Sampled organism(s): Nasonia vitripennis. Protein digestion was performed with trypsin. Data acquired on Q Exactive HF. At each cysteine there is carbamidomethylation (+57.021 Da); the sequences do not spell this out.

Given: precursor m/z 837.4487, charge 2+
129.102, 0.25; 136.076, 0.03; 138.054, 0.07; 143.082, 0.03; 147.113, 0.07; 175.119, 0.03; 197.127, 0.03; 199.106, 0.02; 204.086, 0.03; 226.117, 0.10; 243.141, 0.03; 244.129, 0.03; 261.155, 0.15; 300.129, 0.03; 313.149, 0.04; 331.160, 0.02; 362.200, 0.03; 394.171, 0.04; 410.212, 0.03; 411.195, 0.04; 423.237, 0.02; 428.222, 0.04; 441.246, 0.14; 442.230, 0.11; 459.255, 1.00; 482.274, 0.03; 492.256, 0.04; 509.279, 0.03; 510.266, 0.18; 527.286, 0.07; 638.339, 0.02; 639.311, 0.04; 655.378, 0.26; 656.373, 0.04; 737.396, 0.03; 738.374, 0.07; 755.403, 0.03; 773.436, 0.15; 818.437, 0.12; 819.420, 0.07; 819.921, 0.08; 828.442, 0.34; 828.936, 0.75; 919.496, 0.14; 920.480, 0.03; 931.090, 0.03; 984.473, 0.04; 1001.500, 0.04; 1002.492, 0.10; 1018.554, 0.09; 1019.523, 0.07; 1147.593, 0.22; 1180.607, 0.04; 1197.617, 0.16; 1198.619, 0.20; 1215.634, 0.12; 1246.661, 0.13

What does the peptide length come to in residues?
Its length is 15 residues.

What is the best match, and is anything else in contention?
QGNKVEVTYPVPTNK 0.99

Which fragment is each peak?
[(147.11, "y1"), (261.16, "y2"), (362.20, "y3"), (459.26, "y4"), (655.38, "y6"), (818.44, "y7"), (919.50, "y8"), (1018.55, "y9"), (1147.59, "y10"), (1246.66, "y11"), (300.13, "b3"), (428.22, "b4"), (527.29, "b5"), (755.40, "b7"), (1019.52, "b9"), (510.27, "b9^2+"), (1215.63, "b11"), (129.10, "y1-H2O"), (244.13, "y2-NH3"), (441.25, "y4-H2O"), (442.23, "y4-NH3"), (638.34, "y6-NH3"), (410.21, "b4-H2O"), (411.20, "b4-NH3"), (509.28, "b5-H2O"), (639.31, "b6-NH3"), (737.40, "b7-H2O"), (738.37, "b7-NH3"), (1001.50, "b9-H2O"), (1002.49, "b9-NH3"), (1197.62, "b11-H2O"), (1198.62, "b11-NH3"), (828.44, "parent-H2O^2+"), (828.94, "parent-NH3^2+"), (197.13, "int. PV"), (199.11, "int. PT"), (313.15, "int. PTN"), (136.08, "imm(Y)")]

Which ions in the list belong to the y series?
y1, y2, y3, y4, y6, y7, y8, y9, y10 and y11.

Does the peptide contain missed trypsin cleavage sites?
Cleavage did not occur after K4; the total is 1.

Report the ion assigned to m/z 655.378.
m/z 655.378: y6, the last 6 residues (PVPTNK), charge 1+.